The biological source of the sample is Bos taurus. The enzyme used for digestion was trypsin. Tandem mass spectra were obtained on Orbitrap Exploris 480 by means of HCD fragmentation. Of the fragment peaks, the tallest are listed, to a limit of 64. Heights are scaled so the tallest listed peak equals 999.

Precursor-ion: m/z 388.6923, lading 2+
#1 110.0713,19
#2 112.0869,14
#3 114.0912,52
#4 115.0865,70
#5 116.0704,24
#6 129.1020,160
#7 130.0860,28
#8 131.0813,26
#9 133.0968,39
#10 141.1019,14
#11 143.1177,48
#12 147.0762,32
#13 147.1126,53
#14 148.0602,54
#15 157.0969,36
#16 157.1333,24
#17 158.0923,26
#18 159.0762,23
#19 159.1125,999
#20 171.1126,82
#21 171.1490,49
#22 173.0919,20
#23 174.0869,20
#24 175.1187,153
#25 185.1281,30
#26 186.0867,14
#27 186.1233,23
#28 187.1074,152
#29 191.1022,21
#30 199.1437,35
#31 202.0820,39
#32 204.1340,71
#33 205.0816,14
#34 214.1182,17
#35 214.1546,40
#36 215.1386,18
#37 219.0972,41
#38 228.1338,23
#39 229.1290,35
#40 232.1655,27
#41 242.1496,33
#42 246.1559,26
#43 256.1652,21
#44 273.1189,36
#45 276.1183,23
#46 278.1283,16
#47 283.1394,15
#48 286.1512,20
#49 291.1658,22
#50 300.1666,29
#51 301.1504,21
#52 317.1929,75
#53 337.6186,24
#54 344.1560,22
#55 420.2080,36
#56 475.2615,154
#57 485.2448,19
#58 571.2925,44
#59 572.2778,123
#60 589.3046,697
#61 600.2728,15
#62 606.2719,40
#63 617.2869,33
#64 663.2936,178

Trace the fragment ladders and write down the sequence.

Neutral mass 775.370 Da (precursor m/z 388.6923, 2+).

y ions, from the C-terminus, starting at water plus a proton (19.018):
y1 147.1126: +128.0948 = K
y2 204.1340: +57.0214 = G
y4 420.2080: +216.0740 = tentatively D + T, or E + S, order unknown
y? 606.2719: +186.0639 = tentatively W, or A + D, or E + G, order unknown
y? 663.2936: +57.0217 = G
What is left from the last y ion to MH+: 113.08 = L/I

Starting from a proton (1.007), the b series reads from the N-terminus:
b2 171.1126: +170.1053 = tentatively A + V, or G + L/I, order unknown
b3 228.1338: +57.0212 = G

Between the cleavages of b 228.1338 and y 420.2080, by the precursor mass: 129.04 = E

Combined: LGGE<216.0740>GK. These steps give only the mass of each gap. L stands for leucine or isoleucine, which have the same mass.

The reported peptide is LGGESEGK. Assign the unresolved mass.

SE weighs 216.075, for the gap of 216.0740.
Total: 775.371 Da calculated, 775.370 Da from the precursor.

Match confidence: 99%
Annotated peaks:
y1-H2O+	129.1020
y1-NH3+	130.0860
a2+	143.1177
y1+	147.1126
b2+	171.1126
y2-H2O+	186.1233
y2-NH3+	187.1074
y2+	204.1340
b3+	228.1338
y4+	420.2080
y6+	606.2719
y7+	663.2936